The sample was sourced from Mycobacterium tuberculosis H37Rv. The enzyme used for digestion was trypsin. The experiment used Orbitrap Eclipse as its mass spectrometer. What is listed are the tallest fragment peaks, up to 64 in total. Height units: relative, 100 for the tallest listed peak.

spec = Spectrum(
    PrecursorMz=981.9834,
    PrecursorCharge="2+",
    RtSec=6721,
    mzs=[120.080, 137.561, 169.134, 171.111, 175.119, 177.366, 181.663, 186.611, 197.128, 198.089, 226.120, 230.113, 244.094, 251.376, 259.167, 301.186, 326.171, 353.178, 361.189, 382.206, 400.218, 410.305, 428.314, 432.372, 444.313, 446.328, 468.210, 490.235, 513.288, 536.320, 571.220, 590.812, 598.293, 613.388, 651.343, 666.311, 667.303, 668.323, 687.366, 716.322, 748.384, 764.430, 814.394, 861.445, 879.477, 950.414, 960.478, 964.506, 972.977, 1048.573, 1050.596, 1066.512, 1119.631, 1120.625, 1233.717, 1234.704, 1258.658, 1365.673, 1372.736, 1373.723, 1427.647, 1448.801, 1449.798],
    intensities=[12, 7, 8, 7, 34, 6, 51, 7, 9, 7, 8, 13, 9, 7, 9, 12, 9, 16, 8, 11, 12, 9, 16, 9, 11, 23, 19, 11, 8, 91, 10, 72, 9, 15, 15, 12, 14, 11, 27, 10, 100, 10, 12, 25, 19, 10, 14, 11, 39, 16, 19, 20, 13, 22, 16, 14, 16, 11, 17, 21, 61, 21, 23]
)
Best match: [Gln->pyro-Glu]-QLQDLSDREMLDLFTR
Confidence: 0.99
PTMs: cyclisation to pyroglutamate on the N-terminus; Formula: C84H135N23O29S; Calculated mass: 1961.9517 Da; Mass error: +0.3 ppm; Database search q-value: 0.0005; Protein match: Thioesterase TesA (tesA, P9WQD5); Location: 142-157; Organism: Mycobacterium tuberculosis; Measured neutral mass: 1961.952 Da; Stretches of unproven order: Q1-Q3, L5-S6, R8-M10, L13-T15
Labelled peaks: y1+ at 175.119; y4+ at 536.320; y5+ at 651.343; y6+ at 764.430; y9++ at 590.812; y12++ at 748.384; b3+ at 353.178; b4+ at 468.210; b6+ at 668.323; b12+ at 1427.647; a2+ at 197.128; precursor-H2O++ at 972.977; int(QD) at 244.094; Imm-F at 120.080